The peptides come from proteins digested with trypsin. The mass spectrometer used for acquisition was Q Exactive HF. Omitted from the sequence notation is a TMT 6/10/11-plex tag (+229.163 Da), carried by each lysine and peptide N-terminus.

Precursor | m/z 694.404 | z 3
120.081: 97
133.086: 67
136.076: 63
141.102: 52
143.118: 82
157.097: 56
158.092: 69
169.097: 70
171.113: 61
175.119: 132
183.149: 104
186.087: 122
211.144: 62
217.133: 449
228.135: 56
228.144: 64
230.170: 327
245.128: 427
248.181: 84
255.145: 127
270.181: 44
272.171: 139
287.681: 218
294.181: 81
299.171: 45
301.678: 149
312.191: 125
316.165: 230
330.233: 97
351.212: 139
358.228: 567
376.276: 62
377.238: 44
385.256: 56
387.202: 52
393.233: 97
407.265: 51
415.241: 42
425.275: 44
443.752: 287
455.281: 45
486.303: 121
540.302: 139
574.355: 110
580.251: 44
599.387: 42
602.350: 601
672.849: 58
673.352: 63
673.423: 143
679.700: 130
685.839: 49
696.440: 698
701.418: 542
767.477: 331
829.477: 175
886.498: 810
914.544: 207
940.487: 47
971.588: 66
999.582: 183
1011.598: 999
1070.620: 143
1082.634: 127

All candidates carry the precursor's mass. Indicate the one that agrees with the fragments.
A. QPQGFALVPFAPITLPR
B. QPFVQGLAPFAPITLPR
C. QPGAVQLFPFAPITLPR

Option B, QPFVQGLAPFAPITLPR.

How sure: 99%
Fragment matches:
y9 1011.60
b6 886.50
y6 696.44
b3 602.35
b1 358.23
b4 701.42
internal PF-CO 217.13
internal PF 245.13
y7 767.48
tag ion 230.17
internal APF 316.17
y8 914.54
b7 999.58
b5 829.48
b8 1070.62
a4 673.42
y2 272.17
y1 175.12
y10 1082.63
y2-NH3 255.15
internal PIT 312.19
internal QG 186.09
y4 486.30
a3 574.36
internal PI-CO 183.15
imm F 120.08
a1 330.23
internal GL-CO 143.12
internal PIT-H2O 294.18
internal AP 169.10
y1-NH3 158.09
a7 971.59
internal PI 211.14
internal GL 171.11
internal VQ 228.14
y3 385.26
internal APFA 387.20
internal AP-CO 141.10
b2 455.28
internal QGL 299.17
internal PITL 425.28
y5 599.39